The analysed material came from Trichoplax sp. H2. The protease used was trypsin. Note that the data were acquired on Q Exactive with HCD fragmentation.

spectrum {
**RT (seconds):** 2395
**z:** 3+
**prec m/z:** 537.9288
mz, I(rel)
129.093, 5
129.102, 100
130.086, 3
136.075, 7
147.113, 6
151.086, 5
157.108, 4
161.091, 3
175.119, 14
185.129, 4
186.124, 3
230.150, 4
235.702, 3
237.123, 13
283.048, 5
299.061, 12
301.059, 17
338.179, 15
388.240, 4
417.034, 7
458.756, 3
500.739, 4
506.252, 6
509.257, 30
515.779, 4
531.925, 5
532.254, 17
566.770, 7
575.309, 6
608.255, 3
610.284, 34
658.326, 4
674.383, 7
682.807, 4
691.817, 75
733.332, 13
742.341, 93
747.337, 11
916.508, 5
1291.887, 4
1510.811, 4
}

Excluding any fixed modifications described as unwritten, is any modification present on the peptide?
Modifications to report: none.

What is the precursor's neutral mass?
Neutral mass: 1610.765 Da; formula: (m/z − 1.00728) × 3.

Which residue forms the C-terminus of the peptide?
Arginine (R)

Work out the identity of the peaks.
* 175.119 = y1
* 388.240 = y3
* 338.179 = y6(2+)
* 509.257 = y9(2+)
* 566.770 = y10(2+)
* 610.284 = y11(2+)
* 691.817 = y12(2+)
* 742.341 = y13(2+)
* 230.150 = b2
* 157.108 = y1-H2O
* 658.326 = y6-NH3
* 500.739 = y9-NH3(2+)
* 682.807 = y12-H2O(2+)
* 733.332 = y13-H2O(2+)
* 531.925 = precursor-H2O(3+)
* 532.254 = precursor-NH3(3+)
* 136.075 = imm Y

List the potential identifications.
KTYSDNVESAEGRR, 99%

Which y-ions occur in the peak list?
y1, y3, y6, y9, y10, y11, y12 and y13.

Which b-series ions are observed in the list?
b2.